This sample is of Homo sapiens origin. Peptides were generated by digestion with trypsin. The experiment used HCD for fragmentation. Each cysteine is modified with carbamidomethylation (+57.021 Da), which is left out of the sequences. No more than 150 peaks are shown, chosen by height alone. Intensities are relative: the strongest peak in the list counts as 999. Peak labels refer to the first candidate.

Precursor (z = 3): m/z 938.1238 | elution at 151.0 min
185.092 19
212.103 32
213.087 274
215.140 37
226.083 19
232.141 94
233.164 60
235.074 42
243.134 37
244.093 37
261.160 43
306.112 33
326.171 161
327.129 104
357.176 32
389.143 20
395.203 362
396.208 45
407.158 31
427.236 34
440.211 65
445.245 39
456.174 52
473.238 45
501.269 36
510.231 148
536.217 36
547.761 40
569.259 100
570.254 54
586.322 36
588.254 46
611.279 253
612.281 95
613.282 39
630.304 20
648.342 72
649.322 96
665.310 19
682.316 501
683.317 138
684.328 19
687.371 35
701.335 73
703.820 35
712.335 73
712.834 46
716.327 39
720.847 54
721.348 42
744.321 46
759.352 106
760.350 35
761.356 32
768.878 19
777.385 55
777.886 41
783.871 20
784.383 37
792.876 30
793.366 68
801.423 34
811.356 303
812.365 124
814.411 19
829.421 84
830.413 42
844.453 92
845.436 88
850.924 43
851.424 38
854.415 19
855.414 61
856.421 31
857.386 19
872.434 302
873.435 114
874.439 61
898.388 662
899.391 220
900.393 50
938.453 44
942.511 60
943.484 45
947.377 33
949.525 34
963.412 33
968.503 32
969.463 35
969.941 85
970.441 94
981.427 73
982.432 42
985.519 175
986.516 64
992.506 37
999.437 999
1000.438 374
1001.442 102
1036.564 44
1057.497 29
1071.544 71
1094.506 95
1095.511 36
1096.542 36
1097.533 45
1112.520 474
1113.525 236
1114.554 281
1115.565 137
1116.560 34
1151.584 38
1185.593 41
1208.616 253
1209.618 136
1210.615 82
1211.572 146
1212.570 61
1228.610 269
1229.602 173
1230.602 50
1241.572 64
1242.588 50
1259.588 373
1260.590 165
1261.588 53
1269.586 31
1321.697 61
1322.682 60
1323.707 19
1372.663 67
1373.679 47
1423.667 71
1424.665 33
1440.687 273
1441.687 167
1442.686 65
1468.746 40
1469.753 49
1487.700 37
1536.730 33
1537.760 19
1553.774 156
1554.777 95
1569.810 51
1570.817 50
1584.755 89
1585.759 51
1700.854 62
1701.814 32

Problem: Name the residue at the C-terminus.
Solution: R (arginine).

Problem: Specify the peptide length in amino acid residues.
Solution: Residue count: 24.

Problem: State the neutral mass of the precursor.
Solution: 2811.350 Da, where the mass equals 3 times (m/z − 1.00728).

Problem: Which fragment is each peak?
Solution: 232.141 -> y2+ +GR; 395.203 -> y3+ +Y; 510.231 -> y4+ +D; 611.279 -> y5+ +T; 682.316 -> y6+ +A; 811.356 -> y7+ +E; 898.388 -> y8+ +S; 999.437 -> y9+ +T; 1112.520 -> y10+ +L; 1259.588 -> y11+ +F; 1372.663 -> y12+ +L; 1487.700 -> y13+ +D; 1584.755 -> y14+ +P; 792.876 -> y14++; 501.269 -> b4+; 630.304 -> b5+ +E; 759.352 -> b6+ +E; 872.434 -> b7+ +I; 985.519 -> b8+ +L; 1114.554 -> b9+ +E; 1228.610 -> b10+ +N; 1440.687 -> b12+ +PD; 720.847 -> b12++; 1553.774 -> b13+ +L; 777.385 -> b13++; 1700.854 -> b14+ +F; 850.924 -> b14++; 981.427 -> y9-H2O+; 1094.506 -> y10-H2O+; 547.761 -> y10-H2O++; 1241.572 -> y11-H2O+; 783.871 -> y14-H2O++; 854.415 -> b7-H2O+; 855.414 -> b7-NH3+; 968.503 -> b8-NH3+; 1096.542 -> b9-H2O+; 1097.533 -> b9-NH3+; 1211.572 -> b10-NH3+; 1423.667 -> b12-NH3+; 712.335 -> b12-NH3++; 1536.730 -> b13-NH3+; 768.878 -> b13-NH3++; 992.506 -> b17-H2O++; 185.092 -> internal PD-CO; 212.103 -> internal NP; 213.087 -> internal PD; 215.140 -> internal LT; 226.083 -> internal EN-H2O; 233.164 -> internal LF-CO; 243.134 -> internal EI; 244.093 -> internal EN; 261.160 -> internal LF; 326.171 -> internal PDL; 327.129 -> internal NPD; 357.176 -> internal LEN; 440.211 -> internal NPDL; 456.174 -> internal ENPD; 473.238 -> internal PDLF; 586.322 -> internal PDLFL; 687.371 -> internal PDLFLT; 396.208 -> y3+ iso1; 612.281 -> y5+ iso1; 613.282 -> y5+ iso2; 683.317 -> y6+ iso1; 712.834 -> b12-NH3++ iso1; 721.348 -> b12++ iso1; 760.350 -> b6+ iso1; 761.356 -> b6+ iso2; 777.886 -> b13++ iso1; 812.365 -> y7+ iso1; 851.424 -> b14++ iso1; 856.421 -> b7-NH3+ iso1; 873.435 -> b7+ iso1; 874.439 -> b7+ iso2; 899.391 -> y8+ iso1; 900.393 -> y8+ iso2; 982.432 -> y9-H2O+ iso1; 986.516 -> b8+ iso1; 1000.438 -> y9+ iso1; 1001.442 -> y9+ iso2; 1095.511 -> y10-H2O+ iso1; 1113.525 -> y10+ iso1; 1115.565 -> b9+ iso1; 1116.560 -> b9+ iso2; 1212.570 -> b10-NH3+ iso1; 1260.590 -> y11+ iso1; 1261.588 -> y11+ iso2; 1424.665 -> b12-NH3+ iso1; 1441.687 -> b12+ iso1; 1442.686 -> b12+ iso2; 1554.777 -> b13+ iso1; 1585.759 -> y14+ iso1

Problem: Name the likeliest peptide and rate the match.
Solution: [+43.0058]-KLSEEEILENPDLFLTSEATDYGR
Match probability: 0.99
Runners-up: none

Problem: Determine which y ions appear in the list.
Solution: y2, y3, y4, y5, y6, y7, y8, y9, y10, y11, y12, y13 and y14.

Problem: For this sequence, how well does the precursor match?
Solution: The calculated m/z is 938.1223, so the error is +1.6 ppm.

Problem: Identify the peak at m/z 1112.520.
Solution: The identity of the m/z 1112.520 peak is y10+: the last 10 residues (LTSEATDYGR), charge 1+.

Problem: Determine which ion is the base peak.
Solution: The peak at m/z 999.437 comes from y9+, that is, the last 9 residues (TSEATDYGR), charge 1+.